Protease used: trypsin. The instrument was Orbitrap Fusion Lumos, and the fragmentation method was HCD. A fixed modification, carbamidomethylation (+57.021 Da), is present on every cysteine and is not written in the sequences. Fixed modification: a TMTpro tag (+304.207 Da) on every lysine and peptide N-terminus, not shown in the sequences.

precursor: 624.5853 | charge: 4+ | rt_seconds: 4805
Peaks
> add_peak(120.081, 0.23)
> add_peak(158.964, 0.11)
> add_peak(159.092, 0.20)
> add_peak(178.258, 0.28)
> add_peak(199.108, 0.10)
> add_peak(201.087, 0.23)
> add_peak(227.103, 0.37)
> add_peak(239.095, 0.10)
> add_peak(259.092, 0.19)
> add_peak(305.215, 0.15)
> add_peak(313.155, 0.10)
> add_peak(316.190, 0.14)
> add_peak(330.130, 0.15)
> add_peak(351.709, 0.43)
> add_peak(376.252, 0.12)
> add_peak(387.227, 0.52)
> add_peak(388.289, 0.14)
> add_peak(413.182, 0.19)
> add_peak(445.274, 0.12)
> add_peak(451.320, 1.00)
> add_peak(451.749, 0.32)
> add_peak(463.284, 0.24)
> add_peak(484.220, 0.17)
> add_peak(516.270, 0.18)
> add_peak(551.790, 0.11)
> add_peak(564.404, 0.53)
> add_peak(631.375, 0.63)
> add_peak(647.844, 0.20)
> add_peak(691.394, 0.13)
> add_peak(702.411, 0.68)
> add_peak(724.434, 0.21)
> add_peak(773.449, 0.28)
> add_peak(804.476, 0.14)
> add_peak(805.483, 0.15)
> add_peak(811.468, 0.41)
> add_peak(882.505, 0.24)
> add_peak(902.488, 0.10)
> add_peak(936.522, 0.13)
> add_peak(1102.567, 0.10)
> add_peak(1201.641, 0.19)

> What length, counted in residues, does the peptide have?
It contains 18 residues.

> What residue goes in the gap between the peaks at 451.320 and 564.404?
The match is leucine or isoleucine (L/I): gap 113.084, residue mass 113.084.

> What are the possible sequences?
ASPAAAEEAVPEWASCLK
Probability correct: 0.99

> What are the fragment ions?
451.320 -> y1, 702.411 -> b5, 631.375 -> b4, 564.404 -> y2, 811.468 -> y4, 227.103 -> internal PE, 773.449 -> b6, 882.505 -> y5, 463.284 -> b2, 201.087 -> internal AE, 724.434 -> y3, 647.844 -> y8(2+), 159.092 -> W immonium, 1201.641 -> b10, 259.092 -> internal EE, 413.182 -> internal PEW, 484.220 -> internal PEWA, 305.215 -> tag ion, 330.130 -> internal AEE, 445.274 -> b2-H2O, 376.252 -> b1, 1102.567 -> b9, 902.488 -> b7, 199.108 -> internal PE-CO

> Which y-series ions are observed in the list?
y1, y2, y3, y4, y5 and y8.

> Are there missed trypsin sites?
No site was missed.

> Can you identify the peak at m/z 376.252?
m/z 376.252, ion b1, the first residue (A), charge 1+.

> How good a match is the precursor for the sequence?
With a calculated m/z of 624.5829, the error comes to +3.9 ppm.